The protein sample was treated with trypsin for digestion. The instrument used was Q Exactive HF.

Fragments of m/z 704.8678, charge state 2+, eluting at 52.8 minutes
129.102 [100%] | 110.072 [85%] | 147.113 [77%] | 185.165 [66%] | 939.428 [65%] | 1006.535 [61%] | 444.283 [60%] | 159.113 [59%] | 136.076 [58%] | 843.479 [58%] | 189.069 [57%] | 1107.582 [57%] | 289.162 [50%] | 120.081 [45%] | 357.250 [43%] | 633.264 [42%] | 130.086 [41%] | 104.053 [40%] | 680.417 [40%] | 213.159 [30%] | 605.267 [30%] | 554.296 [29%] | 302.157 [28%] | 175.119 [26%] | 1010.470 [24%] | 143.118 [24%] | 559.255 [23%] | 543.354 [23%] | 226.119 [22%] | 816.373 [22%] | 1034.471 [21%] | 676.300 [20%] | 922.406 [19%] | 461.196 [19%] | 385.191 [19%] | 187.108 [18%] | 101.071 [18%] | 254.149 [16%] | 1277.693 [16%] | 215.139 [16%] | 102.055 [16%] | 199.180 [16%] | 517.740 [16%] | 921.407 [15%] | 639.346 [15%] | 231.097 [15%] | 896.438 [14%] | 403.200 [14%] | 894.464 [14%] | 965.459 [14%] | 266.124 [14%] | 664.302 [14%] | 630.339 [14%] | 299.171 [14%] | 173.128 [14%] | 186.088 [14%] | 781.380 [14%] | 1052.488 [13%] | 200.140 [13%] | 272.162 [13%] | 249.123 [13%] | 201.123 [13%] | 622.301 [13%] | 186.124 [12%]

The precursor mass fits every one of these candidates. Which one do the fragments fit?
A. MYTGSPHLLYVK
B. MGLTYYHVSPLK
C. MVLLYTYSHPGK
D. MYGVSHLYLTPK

MGLTYYHVSPLK, option B. b and y ions matched in the spectrum: 3 for A, 16 for B, 3 for C and 3 for D.

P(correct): 99%
Annotated peaks: y1 = 147.113 | y3 = 357.250 | y4 = 444.283 | y5 = 543.354 | y6 = 680.417 | y7 = 843.479 | y8 = 1006.535 | y9 = 1107.582 | y9++ = 554.296 | y11 = 1277.693 | y11++ = 639.346 | b2 = 189.069 | b3 = 302.157 | b4 = 403.200 | b8 = 965.459 | b9 = 1052.488 | y1-H2O = 129.102 | y1-NH3 = 130.086 | y11-H2O++ = 630.339 | b4-H2O = 385.191 | b9-H2O = 1034.471 | b9-H2O++ = 517.740 | int(VS-CO) = 159.113 | int(VS) = 187.108 | int(LT) = 215.139 | int(GLT-H2O) = 254.149 | int(GLT) = 272.162 | Imm-M = 104.053 | Imm-H = 110.072 | Imm-Y = 136.076